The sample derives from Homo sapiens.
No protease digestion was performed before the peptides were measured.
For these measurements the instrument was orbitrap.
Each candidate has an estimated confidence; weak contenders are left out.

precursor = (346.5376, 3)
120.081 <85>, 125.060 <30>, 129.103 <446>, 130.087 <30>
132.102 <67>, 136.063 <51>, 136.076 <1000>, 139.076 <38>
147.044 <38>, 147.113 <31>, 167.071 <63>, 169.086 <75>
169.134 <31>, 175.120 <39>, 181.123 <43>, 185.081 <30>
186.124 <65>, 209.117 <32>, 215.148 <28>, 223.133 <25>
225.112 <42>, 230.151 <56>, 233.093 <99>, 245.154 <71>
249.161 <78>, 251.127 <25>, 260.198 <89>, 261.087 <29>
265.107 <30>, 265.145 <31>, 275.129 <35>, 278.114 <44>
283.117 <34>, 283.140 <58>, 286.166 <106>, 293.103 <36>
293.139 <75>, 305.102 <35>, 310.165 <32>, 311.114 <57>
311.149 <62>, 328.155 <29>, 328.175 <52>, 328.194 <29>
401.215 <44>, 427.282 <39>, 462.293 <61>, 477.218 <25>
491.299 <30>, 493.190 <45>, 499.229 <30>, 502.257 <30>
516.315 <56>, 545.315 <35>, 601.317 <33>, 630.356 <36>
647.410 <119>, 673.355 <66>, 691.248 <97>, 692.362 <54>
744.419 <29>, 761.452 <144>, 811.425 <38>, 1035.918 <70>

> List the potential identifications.
LYNGKTTKL
Confidence: 99%

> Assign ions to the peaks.
132.10 (y1) | 136.08 (imm Y) | 249.16 (a2) | 260.20 (y2) | 401.22 (int NGKT) | 462.29 (y4) | 647.41 (y6) | 744.42 (y7-17) | 761.45 (y7)

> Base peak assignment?
That peak, m/z 136.076, is imm Y: the immonium ion of tyrosine.